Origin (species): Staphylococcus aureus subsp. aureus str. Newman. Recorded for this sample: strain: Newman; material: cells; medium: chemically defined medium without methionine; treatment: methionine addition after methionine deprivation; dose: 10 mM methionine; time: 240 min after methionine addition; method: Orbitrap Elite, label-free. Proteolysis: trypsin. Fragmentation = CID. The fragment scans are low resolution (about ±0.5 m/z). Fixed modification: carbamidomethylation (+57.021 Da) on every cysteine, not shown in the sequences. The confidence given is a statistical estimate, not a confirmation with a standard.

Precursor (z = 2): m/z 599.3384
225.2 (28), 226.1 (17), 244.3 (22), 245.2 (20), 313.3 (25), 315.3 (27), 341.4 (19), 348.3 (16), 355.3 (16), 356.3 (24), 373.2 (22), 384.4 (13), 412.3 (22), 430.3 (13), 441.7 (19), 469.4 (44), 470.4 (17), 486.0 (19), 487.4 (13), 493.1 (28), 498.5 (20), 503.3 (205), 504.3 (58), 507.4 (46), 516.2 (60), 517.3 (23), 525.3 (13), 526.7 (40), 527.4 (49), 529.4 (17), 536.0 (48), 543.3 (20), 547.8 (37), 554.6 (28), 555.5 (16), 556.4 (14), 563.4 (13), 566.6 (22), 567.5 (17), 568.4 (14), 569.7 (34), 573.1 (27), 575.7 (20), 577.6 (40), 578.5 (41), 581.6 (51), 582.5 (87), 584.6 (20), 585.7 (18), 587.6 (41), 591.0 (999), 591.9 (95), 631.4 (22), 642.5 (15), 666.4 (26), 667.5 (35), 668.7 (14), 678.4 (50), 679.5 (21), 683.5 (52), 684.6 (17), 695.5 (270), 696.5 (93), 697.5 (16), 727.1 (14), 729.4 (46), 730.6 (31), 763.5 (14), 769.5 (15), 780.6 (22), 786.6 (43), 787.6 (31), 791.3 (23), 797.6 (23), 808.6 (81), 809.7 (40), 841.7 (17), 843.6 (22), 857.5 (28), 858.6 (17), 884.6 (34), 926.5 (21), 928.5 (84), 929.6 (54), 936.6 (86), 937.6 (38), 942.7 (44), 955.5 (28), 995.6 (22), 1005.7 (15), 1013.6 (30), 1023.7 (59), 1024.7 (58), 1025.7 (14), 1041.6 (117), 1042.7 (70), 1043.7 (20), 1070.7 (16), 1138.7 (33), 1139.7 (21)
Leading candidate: RIAAGPEIQSR, almost certain, 99%
PTMs: none | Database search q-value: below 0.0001 | Protein match: Ribonuclease J 2 (rnj2, Q99UJ7) | Observed mass: 1196.662 Da | Order not fixed by the main ion series: P6-E7, S10-R11
Assigned peaks: [(244.3, "y2-H2O"), (313.3, "a3"), (373.2, "y3-NH3"), (412.3, "b4"), (469.4, "b5"), (470.4, "b5 isotope"), (503.3, "y4"), (504.3, "y4 isotope"), (678.4, "b7-NH3"), (679.5, "b7-NH3 isotope"), (695.5, "b7"), (696.5, "b7 isotope"), (729.4, "y6"), (808.6, "b8"), (809.7, "b8 isotope"), (857.5, "y8"), (858.6, "y8 isotope"), (928.5, "y9"), (929.6, "y9 isotope"), (936.6, "b9"), (937.6, "b9 isotope"), (995.6, "a10"), (1041.6, "y10"), (1042.7, "y10 isotope")]